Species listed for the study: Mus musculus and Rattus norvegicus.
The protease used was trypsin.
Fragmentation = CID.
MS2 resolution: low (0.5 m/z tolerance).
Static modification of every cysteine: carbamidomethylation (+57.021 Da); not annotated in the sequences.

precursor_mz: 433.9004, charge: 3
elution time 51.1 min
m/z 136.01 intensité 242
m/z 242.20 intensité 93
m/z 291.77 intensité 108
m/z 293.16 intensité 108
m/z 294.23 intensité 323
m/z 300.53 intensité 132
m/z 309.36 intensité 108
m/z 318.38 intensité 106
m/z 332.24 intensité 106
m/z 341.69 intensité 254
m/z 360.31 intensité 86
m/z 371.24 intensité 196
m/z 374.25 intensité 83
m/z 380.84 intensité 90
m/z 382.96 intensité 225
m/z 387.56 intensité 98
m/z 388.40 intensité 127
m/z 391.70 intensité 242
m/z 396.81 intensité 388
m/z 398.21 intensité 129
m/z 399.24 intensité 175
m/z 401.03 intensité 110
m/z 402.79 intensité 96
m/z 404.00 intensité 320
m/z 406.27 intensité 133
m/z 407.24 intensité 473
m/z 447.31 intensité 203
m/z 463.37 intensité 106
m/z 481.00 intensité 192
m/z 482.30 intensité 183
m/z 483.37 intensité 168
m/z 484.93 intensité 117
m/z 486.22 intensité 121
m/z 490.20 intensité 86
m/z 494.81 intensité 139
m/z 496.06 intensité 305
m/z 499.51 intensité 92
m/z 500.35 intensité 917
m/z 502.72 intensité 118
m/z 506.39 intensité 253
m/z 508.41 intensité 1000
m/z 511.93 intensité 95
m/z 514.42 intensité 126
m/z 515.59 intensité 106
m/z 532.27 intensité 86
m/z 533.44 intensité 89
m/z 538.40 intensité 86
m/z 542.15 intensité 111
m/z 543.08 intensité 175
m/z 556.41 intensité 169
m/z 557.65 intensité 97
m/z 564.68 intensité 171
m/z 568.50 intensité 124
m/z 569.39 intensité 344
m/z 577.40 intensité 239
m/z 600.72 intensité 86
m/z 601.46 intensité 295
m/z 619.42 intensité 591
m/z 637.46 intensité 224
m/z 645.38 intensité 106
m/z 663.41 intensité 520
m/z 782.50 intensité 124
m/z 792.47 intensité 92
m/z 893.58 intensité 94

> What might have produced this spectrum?
KLEEYETLFK (near certain, 99%)

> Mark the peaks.
ion	m/z
immonium Y	136.01
b2	242.20
y2	294.23
b5²⁺	332.24
b3	371.24
b6²⁺	396.81
y6²⁺	401.03
y3	407.24
b7²⁺	447.31
b4-H2O	482.30
b4	500.35
y4	508.41
b9-H2O²⁺	568.50
b9²⁺ or y9-H2O²⁺	577.40
y5	637.46
b5-H2O	645.38
b5	663.41
b6	792.47
b7	893.58

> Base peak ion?
The m/z 508.41 peak is y4, meaning the last 4 residues (TLFK), charge 1+.